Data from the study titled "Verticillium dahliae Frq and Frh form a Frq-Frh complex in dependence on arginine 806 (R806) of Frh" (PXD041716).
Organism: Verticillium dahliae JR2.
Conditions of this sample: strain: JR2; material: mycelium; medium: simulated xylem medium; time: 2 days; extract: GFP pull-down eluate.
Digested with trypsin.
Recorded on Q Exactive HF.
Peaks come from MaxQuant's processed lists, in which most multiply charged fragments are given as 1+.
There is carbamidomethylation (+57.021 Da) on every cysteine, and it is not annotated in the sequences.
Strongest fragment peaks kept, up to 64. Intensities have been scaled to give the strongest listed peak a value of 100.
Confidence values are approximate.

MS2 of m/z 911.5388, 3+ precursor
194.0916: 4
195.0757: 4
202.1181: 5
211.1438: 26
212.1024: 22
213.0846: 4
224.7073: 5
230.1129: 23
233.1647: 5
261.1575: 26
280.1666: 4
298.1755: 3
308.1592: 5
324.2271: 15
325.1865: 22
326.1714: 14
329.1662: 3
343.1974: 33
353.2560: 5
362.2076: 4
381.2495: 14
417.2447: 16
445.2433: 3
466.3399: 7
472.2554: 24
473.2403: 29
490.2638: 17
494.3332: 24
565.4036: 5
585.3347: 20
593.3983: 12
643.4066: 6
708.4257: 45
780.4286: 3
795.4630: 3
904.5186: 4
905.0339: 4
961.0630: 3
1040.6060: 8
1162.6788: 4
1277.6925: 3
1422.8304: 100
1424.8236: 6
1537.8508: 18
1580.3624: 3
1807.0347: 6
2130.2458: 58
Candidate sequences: {"QTIFLPLIGLVDPATLKPGDLIGVNK": "strong"}
PTMs: none | Monoisotopic mass: 2731.5888 Da | Share of listed intensity explained: 81% | Bonds covered: 11 of 25 | From protein: 26S proteasome regulatory subunit 6A (BJF96_g5145, A0A2J8E0X6) | Taxon: Verticillium dahliae
Explained peaks:
194.0916: 4 <?>
195.0757: 4 <?>
202.1181: 5 <a2>
211.1438: 26 <int. LP>
212.1024: 22 <b2-H2O>
213.0846: 4 <b2-NH3>
224.7073: 5 <?>
230.1129: 23 <b2>
233.1647: 5 <?>
261.1575: 26 <y2>
280.1666: 4 <?>
298.1755: 3 <?>
308.1592: 5 <?>
324.2271: 15 <int. LPL>
325.1865: 22 <b3-H2O>
326.1714: 14 <b3-NH3>
329.1662: 3 <?>
343.1974: 33 <b3>
353.2560: 5 <?>
362.2076: 4 <int. TIF>
381.2495: 14 <int. PLIG>
417.2447: 16 <y4>
445.2433: 3 <?>
466.3399: 7 <?>
472.2554: 24 <b4-H2O>
473.2403: 29 <b4-NH3>
490.2638: 17 <b4>
494.3332: 24 <int. PLIGL>
565.4036: 5 <?>
585.3347: 20 <b5-H2O>
593.3983: 12 <int. PLIGLV>
643.4066: 6 <y6>
708.4257: 45 <?>
780.4286: 3 <?>
795.4630: 3 <b7-H2O>
904.5186: 4 <?>
905.0339: 4 <?>
961.0630: 3 <?>
1040.6060: 8 <y10>
1162.6788: 4 <?>
1277.6925: 3 <?>
1422.8304: 100 <y14>
1424.8236: 6 <?>
1537.8508: 18 <y15>
1580.3624: 3 <?>
1807.0347: 6 <y18>
2130.2458: 58 <y21>